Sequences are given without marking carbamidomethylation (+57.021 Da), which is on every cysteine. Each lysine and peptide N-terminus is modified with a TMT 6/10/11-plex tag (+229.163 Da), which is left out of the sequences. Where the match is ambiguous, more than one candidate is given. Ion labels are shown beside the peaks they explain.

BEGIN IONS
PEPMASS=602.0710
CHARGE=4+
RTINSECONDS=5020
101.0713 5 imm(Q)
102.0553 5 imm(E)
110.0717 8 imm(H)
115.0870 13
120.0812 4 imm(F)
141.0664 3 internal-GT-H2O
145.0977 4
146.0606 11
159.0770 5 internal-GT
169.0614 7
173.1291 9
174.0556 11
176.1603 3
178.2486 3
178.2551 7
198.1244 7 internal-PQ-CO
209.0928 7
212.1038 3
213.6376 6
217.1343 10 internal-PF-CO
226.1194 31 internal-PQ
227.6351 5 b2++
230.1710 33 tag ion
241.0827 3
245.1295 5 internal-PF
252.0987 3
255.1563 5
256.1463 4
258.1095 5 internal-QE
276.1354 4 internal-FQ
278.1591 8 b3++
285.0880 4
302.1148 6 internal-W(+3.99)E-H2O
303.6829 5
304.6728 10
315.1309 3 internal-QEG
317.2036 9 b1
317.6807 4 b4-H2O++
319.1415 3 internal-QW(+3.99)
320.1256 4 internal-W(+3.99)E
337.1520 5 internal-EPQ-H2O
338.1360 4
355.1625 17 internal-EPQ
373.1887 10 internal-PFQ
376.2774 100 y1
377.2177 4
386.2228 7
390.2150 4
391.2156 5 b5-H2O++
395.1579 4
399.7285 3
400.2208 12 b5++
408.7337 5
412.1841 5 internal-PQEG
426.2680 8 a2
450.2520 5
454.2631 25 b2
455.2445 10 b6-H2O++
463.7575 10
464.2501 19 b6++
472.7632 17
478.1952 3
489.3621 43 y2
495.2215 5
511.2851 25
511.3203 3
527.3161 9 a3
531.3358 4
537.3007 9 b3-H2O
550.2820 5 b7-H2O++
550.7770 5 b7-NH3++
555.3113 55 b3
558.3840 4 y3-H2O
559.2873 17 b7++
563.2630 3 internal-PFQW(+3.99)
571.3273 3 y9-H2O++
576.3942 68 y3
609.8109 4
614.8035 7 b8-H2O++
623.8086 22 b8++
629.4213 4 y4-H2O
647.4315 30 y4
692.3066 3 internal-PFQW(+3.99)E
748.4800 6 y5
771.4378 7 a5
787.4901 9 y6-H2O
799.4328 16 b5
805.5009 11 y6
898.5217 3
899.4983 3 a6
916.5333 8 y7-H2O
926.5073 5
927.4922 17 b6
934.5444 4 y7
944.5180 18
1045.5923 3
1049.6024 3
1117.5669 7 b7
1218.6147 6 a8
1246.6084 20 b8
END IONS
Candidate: SHTPFQW(+3.99)EPQEGTASLK (confidence 90%)
Monoisotopic mass: 2404.2429 Da
Explained intensity: 76%
Bonds covered: 14 of 16
From protein: Radical SAM domain protein (Dhaf_4341, B8FUS6)
Protein positions: 461-477
Taxon: Desulfitobacterium hafniense

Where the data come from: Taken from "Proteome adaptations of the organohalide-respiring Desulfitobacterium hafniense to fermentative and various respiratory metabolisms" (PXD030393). organism=Desulfitobacterium hafniense DCB-2. Experimental condition: strain: DCB-2; material: cells; extract: OFF-Gel peptide fraction; fraction: 05. Proteolysis was carried out with trypsin. How were the spectra acquired? On Orbitrap Fusion Lumos, using HCD.